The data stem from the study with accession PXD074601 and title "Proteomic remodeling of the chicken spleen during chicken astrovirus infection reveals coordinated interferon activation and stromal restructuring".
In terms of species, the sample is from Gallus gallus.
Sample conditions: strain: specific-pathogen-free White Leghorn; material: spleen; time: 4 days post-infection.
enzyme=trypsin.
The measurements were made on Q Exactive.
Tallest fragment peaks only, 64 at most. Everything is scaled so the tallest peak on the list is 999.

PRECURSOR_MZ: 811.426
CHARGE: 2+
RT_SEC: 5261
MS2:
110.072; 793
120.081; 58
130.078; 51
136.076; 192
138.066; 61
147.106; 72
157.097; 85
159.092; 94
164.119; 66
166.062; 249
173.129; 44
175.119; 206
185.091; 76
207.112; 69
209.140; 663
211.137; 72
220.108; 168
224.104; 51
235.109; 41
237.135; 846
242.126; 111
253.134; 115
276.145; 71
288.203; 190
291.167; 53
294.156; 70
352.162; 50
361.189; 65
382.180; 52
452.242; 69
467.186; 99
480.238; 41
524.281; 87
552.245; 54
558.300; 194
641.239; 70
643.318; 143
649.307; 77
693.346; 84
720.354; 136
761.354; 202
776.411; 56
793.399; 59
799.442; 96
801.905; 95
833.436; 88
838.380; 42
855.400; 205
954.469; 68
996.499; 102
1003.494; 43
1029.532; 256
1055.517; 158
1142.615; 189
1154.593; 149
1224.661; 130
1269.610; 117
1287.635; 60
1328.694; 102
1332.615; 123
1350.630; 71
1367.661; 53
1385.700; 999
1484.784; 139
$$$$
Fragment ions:
175.12 → y_1 +R
558.30 → y_6
799.44 → y_8 +QL
1029.53 → y_10 +TE
1142.62 → y_11 +L
1328.69 → y_12 +W
1484.78 → y_14 +VG
237.14 → b_2 +HV
294.16 → b_3 +G
480.24 → b_4 +W
276.15 → b_3-H2O
209.14 → a_2
452.24 → a_4
157.10 → internal VG
110.07 → imm H
159.09 → imm W
Best match: HVGWLTEQLPGAGTR
Assignment confidence: high
PTMs: none | Monoisotopic mass: 1620.8372 Da | Bonds covered: 8 of 14 | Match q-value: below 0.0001 | From protein: Alpha-1-syntrophin (SNTA1, A0A8V0ZGJ3) | Position in protein: 275-289 | Measured neutral mass: 1620.837 Da
Probable second peptide in the scan: YAPSGFYIASGDVSGK (2+, m/z 809.89): b_2 235.11, y_3 291.17, y_8 720.35, y_9 833.44, y_10 996.50